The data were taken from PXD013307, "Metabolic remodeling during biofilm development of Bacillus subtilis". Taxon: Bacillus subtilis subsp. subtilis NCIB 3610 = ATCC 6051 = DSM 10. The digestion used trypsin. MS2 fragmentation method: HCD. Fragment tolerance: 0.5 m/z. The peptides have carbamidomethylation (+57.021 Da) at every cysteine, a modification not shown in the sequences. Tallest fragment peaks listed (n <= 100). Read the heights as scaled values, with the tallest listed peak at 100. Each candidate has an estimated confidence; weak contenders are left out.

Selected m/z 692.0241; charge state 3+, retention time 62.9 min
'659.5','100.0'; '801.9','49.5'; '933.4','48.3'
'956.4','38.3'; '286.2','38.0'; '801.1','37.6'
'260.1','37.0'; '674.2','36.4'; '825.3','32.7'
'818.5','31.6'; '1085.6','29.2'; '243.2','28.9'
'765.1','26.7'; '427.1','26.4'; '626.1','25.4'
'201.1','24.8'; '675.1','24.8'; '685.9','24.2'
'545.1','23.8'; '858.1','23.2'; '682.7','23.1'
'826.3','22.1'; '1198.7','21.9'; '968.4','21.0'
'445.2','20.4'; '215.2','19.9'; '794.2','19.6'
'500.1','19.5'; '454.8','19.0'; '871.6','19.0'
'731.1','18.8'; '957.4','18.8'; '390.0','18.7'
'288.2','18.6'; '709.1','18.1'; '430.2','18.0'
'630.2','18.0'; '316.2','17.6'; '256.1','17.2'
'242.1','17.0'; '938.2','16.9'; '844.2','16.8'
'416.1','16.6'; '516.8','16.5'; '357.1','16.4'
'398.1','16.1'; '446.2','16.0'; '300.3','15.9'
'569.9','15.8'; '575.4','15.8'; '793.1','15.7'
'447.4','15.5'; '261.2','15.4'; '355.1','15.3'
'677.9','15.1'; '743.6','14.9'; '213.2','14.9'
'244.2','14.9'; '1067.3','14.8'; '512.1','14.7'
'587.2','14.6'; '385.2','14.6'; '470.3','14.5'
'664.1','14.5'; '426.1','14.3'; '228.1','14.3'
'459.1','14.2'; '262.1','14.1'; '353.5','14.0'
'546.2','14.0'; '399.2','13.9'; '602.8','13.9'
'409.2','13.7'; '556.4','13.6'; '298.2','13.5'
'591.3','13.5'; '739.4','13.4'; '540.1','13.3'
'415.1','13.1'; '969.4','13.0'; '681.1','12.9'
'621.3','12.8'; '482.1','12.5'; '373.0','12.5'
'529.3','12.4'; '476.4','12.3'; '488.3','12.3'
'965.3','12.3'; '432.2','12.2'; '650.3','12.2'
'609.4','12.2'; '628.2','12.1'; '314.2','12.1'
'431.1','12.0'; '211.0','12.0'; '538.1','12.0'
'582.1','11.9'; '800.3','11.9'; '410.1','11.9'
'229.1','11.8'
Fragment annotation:
ion	m/z
y2 +LK	260.1
y4 +AV	430.2
y5 +D	545.1
y6 +W	731.1
y7 +S	818.5
y8 +D	933.4
y12++	659.5
y13++ +V	709.1
b3 +GID	286.2
b4 +S	373.0
y2-H2O	242.1
b5-H2O	426.1
Call: GIDSAITVPGMVDSWDAVLK
Assignment confidence: secure, 99%
PTMs: none; Formula: C92H148N22O30S; Theoretical neutral mass: 2073.0452 Da; Error: +2.5 ppm; Protein's organism: Bacillus subtilis; Neutral mass: 2073.050 Da